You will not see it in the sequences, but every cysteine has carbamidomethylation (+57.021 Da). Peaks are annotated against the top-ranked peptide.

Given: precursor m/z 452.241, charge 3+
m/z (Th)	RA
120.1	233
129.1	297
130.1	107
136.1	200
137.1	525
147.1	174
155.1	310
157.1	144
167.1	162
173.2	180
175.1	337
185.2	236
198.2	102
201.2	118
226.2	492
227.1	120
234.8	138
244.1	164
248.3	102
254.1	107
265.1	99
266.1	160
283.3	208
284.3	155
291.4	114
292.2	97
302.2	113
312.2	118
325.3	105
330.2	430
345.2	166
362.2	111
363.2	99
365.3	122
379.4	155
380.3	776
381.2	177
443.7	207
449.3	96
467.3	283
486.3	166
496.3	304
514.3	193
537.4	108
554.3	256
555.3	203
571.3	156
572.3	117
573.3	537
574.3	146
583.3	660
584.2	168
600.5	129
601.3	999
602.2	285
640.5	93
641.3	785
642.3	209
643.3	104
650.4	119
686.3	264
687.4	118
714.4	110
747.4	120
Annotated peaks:
155.1 → y1+
283.3 → y2+
380.3 → y3+
467.3 → y4+
554.3 → y5+
641.3 → y6+
330.2 → b2+
514.3 → b4+
601.3 → b5+
714.4 → b6+
137.1 → y1-H2O+
449.3 → y4-H2O+
496.3 → b4-H2O+
583.3 → b5-H2O+
302.2 → a2+
486.3 → a4+
573.3 → a5+
312.2 → b2-H2O+ or y6-H2O++
136.1 → Y immonium
381.2 → y3+ M+1
584.2 → b5-H2O+ M+1
602.2 → b5+ M+1
642.3 → y6+ M+1
First choice: R[Label:13C(6)15N(4)]YPSSISSSPQK[Label:13C(6)15N(2)], probability 99%
Modifications: a heavy SILAC label on R1 and a heavy SILAC label on K12; Molecular formula: C45[13C]12H93N11[15N]6O20; Theoretical neutral mass: 1353.7007 Da; Explained intensity: 55%; Bonds covered: 9 of 11; From protein: Ubiquitin-associated protein 2-like (UBAP2L, Q14157); Organism: Homo sapiens

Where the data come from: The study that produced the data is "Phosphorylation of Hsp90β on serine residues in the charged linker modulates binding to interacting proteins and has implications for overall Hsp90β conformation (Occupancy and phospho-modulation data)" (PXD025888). The sample was taken from Homo sapiens. The spectra were recorded on Orbitrap Fusion. Low-resolution MS/MS; allow 0.5 m/z on fragment masses.